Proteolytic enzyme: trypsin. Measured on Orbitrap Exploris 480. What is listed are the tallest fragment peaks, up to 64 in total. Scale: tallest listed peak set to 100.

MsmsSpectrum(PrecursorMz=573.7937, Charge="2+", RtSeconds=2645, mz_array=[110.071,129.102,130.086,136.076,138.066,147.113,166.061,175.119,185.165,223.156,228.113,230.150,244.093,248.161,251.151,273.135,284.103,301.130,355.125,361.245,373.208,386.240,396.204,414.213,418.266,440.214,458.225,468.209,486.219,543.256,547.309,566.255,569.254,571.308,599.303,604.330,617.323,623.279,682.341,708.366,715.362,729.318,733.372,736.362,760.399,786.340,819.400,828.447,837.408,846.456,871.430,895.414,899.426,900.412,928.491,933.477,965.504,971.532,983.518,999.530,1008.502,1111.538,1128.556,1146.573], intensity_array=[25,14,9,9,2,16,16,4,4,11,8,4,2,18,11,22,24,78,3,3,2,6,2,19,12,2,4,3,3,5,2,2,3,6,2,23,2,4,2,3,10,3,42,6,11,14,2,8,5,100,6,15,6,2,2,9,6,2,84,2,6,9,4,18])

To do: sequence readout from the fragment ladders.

Precursor: m/z 573.7937; charge: 2+; neutral mass: 1145.573 Da.

y series, read from the C-terminus, starting from water plus a proton (19.018):
y1 147.113: +128.095 = K
y2 248.161: +101.048 = T
y3 361.245: +113.084 = L/I
y4 418.266: +57.021 = G
y5 547.309: +129.043 = E
y6 604.330: +57.021 = G
y7 733.372: +129.042 = E
y8 846.456: +113.084 = L/I
y9 983.518: +137.062 = H
From the end of the y ladder to the whole peptide (MH+): 163.06 = Y

b series read N-terminus first; origin at a proton (1.007):
b2 301.130: +300.123 = tentatively H + Y, or N + W, order unknown
b3 414.213: +113.083 = L/I
b4 543.256: +129.043 = E
b ion 729.318: +186.062 = tentatively W, or A + D, or E + G, order unknown
b ion 786.340: +57.022 = G
b ion 899.426: +113.086 = L/I
Delta mass, final b ion to full peptide (MH+ minus water): 229.14 = tentatively K + T, order unknown

The matching peptide is YHLEGEGLTK; 1145.572 Da is its calculated mass. The masses do not tell L from I, so that choice is not read from the ladders.

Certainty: 99%
Annotation: 110.071 = imm H, 129.102 = y1-H2O, 130.086 = y1-NH3, 136.076 = imm Y, 147.113 = y1, 223.156 = int. HL-CO, 230.150 = y2-H2O, 244.093 = int. GEG, 248.161 = y2, 251.151 = int. HL, 273.135 = a2, 301.130 = b2, 361.245 = y3, 396.204 = b3-H2O, 414.213 = b3, 418.266 = y4, 543.256 = b4, 547.309 = y5, 604.330 = y6, 715.362 = y7-H2O, 729.318 = b6, 733.372 = y7, 786.340 = b7, 828.447 = y8-H2O, 846.456 = y8, 871.430 = a8, 899.426 = b8, 965.504 = y9-H2O, 983.518 = y9, 1146.573 = parent
Likely also present: VIFERDPAAK/2 at m/z 573.32, with 386.240 = y4, 760.399 = b6, 928.491 = b8, 933.477 = y8, 999.530 = b9